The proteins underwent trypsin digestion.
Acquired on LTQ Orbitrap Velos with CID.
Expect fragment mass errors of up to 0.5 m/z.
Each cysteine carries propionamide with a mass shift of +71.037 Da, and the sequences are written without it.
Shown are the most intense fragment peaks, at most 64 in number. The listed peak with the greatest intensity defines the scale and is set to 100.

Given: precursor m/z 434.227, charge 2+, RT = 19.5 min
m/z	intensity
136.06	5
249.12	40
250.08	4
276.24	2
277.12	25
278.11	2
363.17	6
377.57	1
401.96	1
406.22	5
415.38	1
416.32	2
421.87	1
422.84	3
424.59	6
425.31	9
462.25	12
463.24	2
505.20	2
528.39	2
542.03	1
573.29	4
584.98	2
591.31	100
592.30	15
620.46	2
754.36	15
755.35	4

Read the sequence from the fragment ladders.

Precursor m/z = 434.227, charge = 2+, neutral mass = 866.439 Da.

Here is the y series, read from the C-terminus and starting from water plus a proton (19.018):
y2 276.24: +257.22 = a gap that could be A + W, or E + K/Q, or R + T
y3 363.17: +86.93 = S
y4 462.25: +99.08 = V
y5 591.31: +129.06 = E
y6 754.36: +163.05 = Y
Subtract the last y ion from the whole peptide (MH+): 113.09 = L/I

Series: b; read from: N-terminus; start: a proton (1.007):
b2 277.12: +276.11 = a gap that could be E + F, or E + M(+15.99), or L/I + Y
b3 406.22: +129.10 = E
b? 592.30: +186.08 = a gap that could be W, or A + D, or E + G, or S + V
Last b -> MH+ - H2O (whole peptide): 257.14 = a gap that could be A + W, or E + K/Q, or R + T

What the steps support is LYEVS[257.22 Da]; they leave the rest open. L stands for leucine or isoleucine, which have the same mass.

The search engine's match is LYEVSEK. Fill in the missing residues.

- EK: calculated 257.138, observed 257.22
The whole peptide comes to 866.439 Da, against 866.439 measured.

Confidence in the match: 0.99
Interpreted peaks:
- 276.24: y2
- 363.17: y3
- 462.25: y4
- 591.31: y5
- 754.36: y6
- 277.12: b2
- 406.22: b3
- 592.30: b5
- 573.29: y5-H2O
- 249.12: a2
- 425.31: parent-H2O++
- 136.06: imm Y
- 463.24: y4 iso1
- 755.35: y6 iso1